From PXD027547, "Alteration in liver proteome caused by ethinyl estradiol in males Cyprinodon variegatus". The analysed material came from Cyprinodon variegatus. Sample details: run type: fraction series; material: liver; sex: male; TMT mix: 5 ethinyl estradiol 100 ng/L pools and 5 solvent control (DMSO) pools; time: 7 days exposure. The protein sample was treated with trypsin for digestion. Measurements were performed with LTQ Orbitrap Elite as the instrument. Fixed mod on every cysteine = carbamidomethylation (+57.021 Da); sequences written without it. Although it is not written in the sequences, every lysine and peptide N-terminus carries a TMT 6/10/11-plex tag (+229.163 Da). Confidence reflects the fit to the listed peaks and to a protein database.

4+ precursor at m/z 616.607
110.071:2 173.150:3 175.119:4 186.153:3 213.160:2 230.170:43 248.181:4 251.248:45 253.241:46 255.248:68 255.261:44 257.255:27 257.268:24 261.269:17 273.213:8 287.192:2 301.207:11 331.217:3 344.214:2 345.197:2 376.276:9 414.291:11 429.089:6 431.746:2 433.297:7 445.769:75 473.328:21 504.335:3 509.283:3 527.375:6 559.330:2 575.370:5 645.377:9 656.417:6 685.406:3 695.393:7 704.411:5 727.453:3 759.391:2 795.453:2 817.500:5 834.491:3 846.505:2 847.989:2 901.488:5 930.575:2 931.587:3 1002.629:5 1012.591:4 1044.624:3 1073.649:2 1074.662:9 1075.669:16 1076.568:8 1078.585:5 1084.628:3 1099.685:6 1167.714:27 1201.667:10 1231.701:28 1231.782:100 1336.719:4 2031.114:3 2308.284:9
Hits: {"DCKPIEYPKPDGK": "90%"}
Formula: C100[13C]16H187N21[15N]4O30S; Matched intensity: 12%; Bonds covered: 8 of 12; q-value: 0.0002
Peak annotations:
m/z 376.276: y1
m/z 433.297: y2
m/z 645.377: y4
m/z 1002.629: y5
m/z 1099.685: y6
m/z 345.197: b1
m/z 431.746: b3 2+
m/z 1201.667: b6
m/z 2031.114: b11
m/z 834.491: a3
m/z 230.170: tag ion